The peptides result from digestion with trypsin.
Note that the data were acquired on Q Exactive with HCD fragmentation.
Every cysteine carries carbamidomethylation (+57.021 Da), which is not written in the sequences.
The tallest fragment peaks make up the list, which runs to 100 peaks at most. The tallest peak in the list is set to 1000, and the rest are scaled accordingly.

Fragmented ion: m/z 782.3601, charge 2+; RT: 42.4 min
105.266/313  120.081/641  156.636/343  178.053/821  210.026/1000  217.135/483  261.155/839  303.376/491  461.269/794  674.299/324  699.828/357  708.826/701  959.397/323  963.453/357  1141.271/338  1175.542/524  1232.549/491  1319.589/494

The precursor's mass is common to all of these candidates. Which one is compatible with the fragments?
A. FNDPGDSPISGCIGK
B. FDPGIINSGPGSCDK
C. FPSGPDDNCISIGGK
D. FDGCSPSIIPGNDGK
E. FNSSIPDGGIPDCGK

The peptide is FPSGPDDNCISIGGK (C). Series b and y, matched ions: 1 for A, 1 for B, 7 for C, 1 for D and 1 for E.

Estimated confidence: very high
Assigned peaks: 261.155 (y3 +GGK); 461.269 (y5 +SI); 963.453 (y9); 1175.542 (y11 +PD); 1232.549 (y12 +G); 1319.589 (y13 +S); 708.826 (y14²⁺ +P); 699.828 (y14-H2O²⁺); 217.135 (a2); 120.081 (Imm-F)